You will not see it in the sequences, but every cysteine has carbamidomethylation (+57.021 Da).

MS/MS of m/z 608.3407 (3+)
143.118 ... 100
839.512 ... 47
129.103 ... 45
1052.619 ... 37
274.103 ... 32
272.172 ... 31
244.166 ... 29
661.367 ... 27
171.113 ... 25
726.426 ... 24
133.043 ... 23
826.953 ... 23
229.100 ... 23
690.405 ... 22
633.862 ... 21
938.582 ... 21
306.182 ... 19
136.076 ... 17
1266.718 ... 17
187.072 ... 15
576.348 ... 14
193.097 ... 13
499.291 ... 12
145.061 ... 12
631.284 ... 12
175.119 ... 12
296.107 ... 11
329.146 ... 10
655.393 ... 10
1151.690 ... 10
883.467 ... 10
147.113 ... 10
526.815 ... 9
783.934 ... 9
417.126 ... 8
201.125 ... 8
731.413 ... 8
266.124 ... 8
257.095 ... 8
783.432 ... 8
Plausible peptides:
  GISGEIDVNVIARPSAPK: confident, 99%
Mods: none; Molecular formula: C79H135N23O26; Calculated mass: 1821.9949 Da; Precursor error: +3.0 ppm; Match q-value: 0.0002; Observed mass: 1822.000 Da; Residues the ladder does not order: G1-I2, G4-E5, P14-A16
Peaks accounted for: 129.103: y1-H2O; 143.118: a2; 145.061: internal SG; 147.113: y1; 171.113: b2; 187.072: internal GE; 201.125: internal IS; 244.166: y2; 274.103: internal SGE; 329.146: internal DVN; 499.291: y5; 526.815: y10^2; 576.348: y11^2; 633.862: y12^2; 655.393: y6; 690.405: y13^2; 726.426: y7; 783.432: y15^2; 783.934: y15^2+i; 826.953: y16^2; 839.512: y8; 938.582: y9; 1052.619: y10; 1151.690: y11; 1266.718: y12

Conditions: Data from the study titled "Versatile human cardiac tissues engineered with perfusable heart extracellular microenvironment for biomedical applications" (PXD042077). Material from Sus scrofa domesticus was analysed. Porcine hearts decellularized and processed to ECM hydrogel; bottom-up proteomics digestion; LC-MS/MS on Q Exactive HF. Recorded for this sample: material: decellularized heart extracellular matrix hydrogel. Enzyme used for proteolysis: trypsin. The instrument was Q Exactive HF, and the fragmentation method was HCD.